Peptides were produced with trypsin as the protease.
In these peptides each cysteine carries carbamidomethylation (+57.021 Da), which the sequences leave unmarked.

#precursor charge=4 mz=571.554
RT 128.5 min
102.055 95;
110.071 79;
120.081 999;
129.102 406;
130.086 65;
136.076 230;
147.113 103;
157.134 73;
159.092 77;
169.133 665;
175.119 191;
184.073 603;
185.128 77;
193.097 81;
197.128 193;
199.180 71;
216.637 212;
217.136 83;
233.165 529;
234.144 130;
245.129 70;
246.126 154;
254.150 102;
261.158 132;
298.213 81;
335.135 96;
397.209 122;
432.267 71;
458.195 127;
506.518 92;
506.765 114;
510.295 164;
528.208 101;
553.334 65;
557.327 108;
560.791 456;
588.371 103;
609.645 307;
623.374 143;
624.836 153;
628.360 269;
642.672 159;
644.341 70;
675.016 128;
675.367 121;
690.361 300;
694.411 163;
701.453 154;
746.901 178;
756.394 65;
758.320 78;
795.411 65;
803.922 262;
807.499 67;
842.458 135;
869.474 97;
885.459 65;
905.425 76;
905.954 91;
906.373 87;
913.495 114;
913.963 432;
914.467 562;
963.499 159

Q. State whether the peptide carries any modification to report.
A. No, nothing to report.

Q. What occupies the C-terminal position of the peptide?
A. R, that is, arginine.

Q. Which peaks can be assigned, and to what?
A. {"102.055": "Imm-E", "120.081": "Imm-F", "136.076": "Imm-Y", "169.133": "int. PV-CO", "175.119": "y1", "197.128": "int. PV", "216.637": "y3 2+", "217.136": "int. FP-CO", "233.165": "a2", "245.129": "int. FP", "254.150": "int. PVG", "261.158": "b2", "335.135": "int. GYN", "432.267": "y3", "506.518": "y17 4+", "506.765": "y17 4+ iso1", "560.791": "y9 2+", "609.645": "y15 3+", "624.836": "y10 2+", "642.672": "y16 3+", "644.341": "int. PVGYNL", "675.016": "y17 3+", "690.361": "y11 2+", "746.901": "y12 2+", "795.411": "y13-NH3 2+", "803.922": "y13 2+", "885.459": "y14 2+", "913.963": "y15 2+", "914.467": "y15 2+ iso1", "963.499": "y16 2+"}

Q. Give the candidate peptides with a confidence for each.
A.
- LFPVGYNLMKPFLSEDTRR (99%)